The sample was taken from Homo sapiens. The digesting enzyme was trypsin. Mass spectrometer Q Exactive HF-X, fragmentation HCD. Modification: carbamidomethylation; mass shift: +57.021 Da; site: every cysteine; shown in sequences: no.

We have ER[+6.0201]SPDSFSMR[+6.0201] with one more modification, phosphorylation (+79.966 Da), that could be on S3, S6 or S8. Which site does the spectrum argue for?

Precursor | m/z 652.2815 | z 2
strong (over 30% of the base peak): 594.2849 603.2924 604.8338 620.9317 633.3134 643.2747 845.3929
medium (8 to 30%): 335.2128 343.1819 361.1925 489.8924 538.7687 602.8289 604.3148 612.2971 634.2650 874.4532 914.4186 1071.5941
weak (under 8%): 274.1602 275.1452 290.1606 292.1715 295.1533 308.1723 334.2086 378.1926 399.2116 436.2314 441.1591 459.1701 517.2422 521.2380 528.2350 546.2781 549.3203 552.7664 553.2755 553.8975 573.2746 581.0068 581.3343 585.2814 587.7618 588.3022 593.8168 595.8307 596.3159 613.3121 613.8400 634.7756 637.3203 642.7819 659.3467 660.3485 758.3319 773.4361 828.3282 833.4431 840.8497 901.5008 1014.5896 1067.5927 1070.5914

The modification is on S3: ER[+6.0201]S[+79.9663]PDSFSMR[+6.0201]. b3 at 459.1701, y5 at 633.3134 and y7 at 845.3929: consistent with S3, not with S6. Take b3 at 459.1701, y5 at 633.3134 and y7 at 845.3929: this evidence fits S3 and not S8.

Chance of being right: 99%
Peak annotations: 274.1602: b2-H2O; 275.1452: b2-NH3; 292.1715: b2; 295.1533: y2-NH3; 361.1925: b3-H3PO4; 399.2116: y3; 441.1591: b3-H2O; 459.1701: b3; 538.7687: y9-H3PO4²⁺; 546.2781: y4; 573.2746: b5-H3PO4; 587.7618: y9²⁺; 603.2924: prec-H3PO4²⁺; 633.3134: y5; 643.2747: prec-H2O²⁺; 845.3929: y7; 914.4186: y8-H3PO4